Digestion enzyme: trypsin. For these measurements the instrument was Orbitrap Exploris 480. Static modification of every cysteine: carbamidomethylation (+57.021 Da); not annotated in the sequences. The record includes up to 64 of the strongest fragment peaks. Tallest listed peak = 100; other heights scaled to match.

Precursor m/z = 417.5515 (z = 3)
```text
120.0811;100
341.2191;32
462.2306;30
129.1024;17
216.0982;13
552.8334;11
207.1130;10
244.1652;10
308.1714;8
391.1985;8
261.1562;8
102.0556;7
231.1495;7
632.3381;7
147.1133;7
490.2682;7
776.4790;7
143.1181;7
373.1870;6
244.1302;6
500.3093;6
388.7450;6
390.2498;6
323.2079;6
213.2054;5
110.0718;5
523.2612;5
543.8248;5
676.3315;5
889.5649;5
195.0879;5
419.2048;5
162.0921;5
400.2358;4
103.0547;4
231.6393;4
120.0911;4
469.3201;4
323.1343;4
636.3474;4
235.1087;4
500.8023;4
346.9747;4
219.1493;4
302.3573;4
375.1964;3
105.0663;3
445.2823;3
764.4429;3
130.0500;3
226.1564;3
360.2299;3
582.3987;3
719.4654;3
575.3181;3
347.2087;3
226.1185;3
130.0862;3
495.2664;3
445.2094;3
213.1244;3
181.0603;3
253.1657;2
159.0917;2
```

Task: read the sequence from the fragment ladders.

The 3+ precursor ion, m/z 417.5515, has neutral mass 1249.633 Da.

y-ion series, C-terminus onward, starting at 19.018 (water plus a proton):
y1 147.1133: +128.0955 = K
y2 261.1562: +114.0429 = N
y3 375.1964: +114.0402 = N
y4 462.2306: +87.0342 = S
y5 575.3181: +113.0875 = L/I
y6 632.3381: +57.0200 = G
Whole peptide (MH+) minus the last y ion: 618.30 = an unread stretch

b fragments, read from the N-terminus, starting with one proton (1.007):
b2 244.1302: +243.1229 = possibly D + K, or R + S
b3 391.1985: +147.0683 = F
b4 490.2682: +99.0697 = V
b(n) 676.3315: +186.0633 = possibly W, or A + D, or E + G

Between the cleavages of b 490.2682 and y 632.3381, by the precursor mass: 129.04 = E

Reading, N- to C-terminus: [243.1229 Da]FVEGLSNNK (unresolved stretches are given as masses). I and L are not distinguished.

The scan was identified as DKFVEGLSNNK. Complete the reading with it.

243.1229: DK, 243.122 by calculation
Whole peptide: calculated 1249.630 Da, measured 1249.633.

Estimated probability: 99%
Annotation: 102.0556 -> imm E, 120.0811 -> imm F, 129.1024 -> y1-H2O, 130.0862 -> y1-NH3, 147.1133 -> y1, 226.1185 -> b2-H2O, 244.1302 -> b2, 261.1562 -> y2, 373.1870 -> b3-H2O, 375.1964 -> y3, 391.1985 -> b3, 445.2094 -> y4-NH3, 462.2306 -> y4, 490.2682 -> b4, 575.3181 -> y5, 632.3381 -> y6, 676.3315 -> b6